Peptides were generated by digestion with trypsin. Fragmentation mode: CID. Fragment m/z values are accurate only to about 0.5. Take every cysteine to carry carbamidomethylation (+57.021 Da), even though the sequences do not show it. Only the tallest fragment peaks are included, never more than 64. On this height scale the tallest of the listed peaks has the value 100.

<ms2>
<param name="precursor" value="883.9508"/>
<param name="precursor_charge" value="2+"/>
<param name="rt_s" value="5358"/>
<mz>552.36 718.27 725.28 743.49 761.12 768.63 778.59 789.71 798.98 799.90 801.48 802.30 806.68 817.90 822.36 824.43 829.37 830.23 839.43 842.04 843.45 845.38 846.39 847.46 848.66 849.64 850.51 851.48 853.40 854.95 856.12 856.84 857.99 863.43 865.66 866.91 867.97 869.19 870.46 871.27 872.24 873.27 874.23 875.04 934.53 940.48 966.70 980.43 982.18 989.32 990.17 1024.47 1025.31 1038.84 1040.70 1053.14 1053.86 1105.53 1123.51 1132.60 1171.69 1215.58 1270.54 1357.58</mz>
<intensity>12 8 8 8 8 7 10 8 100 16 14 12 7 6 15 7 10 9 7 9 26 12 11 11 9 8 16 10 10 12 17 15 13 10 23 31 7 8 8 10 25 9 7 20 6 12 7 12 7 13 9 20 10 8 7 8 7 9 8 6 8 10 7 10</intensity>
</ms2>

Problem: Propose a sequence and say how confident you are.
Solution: GIPAASFVEDVETYLR (very strong, 99%)

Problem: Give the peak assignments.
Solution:
y4+	552.36
b8-H2O+	725.28
b8+	743.49
y14++	798.98
b9+	872.24
b9+ iso1	873.27
precursor-H2O++	875.04
y8+	1024.47
y8+ iso1	1025.31
y9-H2O+	1105.53
y9+	1123.51
b12+	1215.58
y10+	1270.54
y11+	1357.58

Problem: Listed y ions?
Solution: y4, y8, y9, y10, y11 and y14.

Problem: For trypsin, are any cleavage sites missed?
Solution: Zero.

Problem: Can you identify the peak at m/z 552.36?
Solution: The signal at m/z 552.36 corresponds to y4+, namely the last 4 residues (TYLR), charge 1+.

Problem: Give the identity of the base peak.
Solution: The identity of the m/z 798.98 peak is y14++: the last 14 residues (PAASFVEDVETYLR), charge 2+.